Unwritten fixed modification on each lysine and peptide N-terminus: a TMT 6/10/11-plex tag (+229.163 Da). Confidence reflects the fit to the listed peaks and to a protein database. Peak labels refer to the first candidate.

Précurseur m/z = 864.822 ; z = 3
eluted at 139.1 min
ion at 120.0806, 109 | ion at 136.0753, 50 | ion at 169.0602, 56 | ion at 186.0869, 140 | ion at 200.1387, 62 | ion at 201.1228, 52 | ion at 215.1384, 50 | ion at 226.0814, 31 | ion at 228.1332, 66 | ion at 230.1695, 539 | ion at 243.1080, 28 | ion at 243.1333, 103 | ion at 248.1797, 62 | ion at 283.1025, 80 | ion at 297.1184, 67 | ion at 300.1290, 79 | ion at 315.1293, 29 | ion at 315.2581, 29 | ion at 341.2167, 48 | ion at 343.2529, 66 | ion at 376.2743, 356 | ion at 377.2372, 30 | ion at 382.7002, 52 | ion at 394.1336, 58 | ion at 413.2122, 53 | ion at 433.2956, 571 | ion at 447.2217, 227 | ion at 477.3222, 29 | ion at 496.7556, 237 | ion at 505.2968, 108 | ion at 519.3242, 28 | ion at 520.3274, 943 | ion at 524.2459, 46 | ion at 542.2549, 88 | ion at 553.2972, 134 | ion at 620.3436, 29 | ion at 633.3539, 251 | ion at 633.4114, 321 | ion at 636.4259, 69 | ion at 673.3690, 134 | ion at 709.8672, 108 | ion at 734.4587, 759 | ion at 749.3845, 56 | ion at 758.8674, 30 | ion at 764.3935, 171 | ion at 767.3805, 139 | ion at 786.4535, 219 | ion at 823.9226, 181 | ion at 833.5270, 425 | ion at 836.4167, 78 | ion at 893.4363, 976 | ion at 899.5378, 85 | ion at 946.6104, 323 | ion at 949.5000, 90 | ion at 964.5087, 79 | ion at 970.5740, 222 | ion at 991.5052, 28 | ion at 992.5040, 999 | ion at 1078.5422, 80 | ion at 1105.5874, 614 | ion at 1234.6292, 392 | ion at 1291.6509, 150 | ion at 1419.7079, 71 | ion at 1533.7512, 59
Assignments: 376.2743 -> y1 +K; 433.2956 -> y2 +G; 520.3274 -> y3 +S; 633.4114 -> y4 +I; 734.4587 -> y5 +T; 833.5270 -> y6 +V; 946.6104 -> y7 +L; 377.2372 -> b1 +F; 505.2968 -> b2 +Q; 633.3539 -> b3 +Q; 764.3935 -> b4 +M; 893.4363 -> b5 +E; 992.5040 -> b6 +V; 1105.5874 -> b7 +L; 1234.6292 -> b8 +E; 1291.6509 -> b9 +G; 1419.7079 -> b10 +Q; 1533.7512 -> b11 +N; 964.5087 -> a6; 186.0869 -> internal GQ; 200.1387 -> internal NI-CO; 201.1228 -> internal VT; 215.1384 -> internal TI; 228.1332 -> internal NI; 243.1080 -> internal QN; 243.1333 -> internal LE; 297.1184 -> internal EGQ-H2O; 300.1290 -> internal GQN; 315.1293 -> internal EGQ; 341.2167 -> internal NIL; 413.2122 -> internal GQNI; 120.0806 -> imm. F; 230.1695 -> tag ion
Best match: FQQMEVLEGQNILVTISGK
Assignment confidence: 99%
Mods: only the fixed ones | Chemical formula: C110[13C]8H196N26[15N]2O34S | Theoretical neutral mass: 2591.4399 Da | Intensity explained: 76% | Bond coverage: 18 of 18 | Neutral mass: 2591.444 Da | Residues whose order the peaks leave open: none

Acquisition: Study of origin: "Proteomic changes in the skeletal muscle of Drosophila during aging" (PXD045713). Taxon: Drosophila melanogaster. Experimental condition: run type: fraction series; strain: w1118; material: thorax (skeletal muscle), male; mixed conditions: age 1 week and 8 weeks; fraction: 3. The peptides come from proteins digested with trypsin. For these measurements the instrument was Orbitrap Fusion and fragmentation was done by HCD.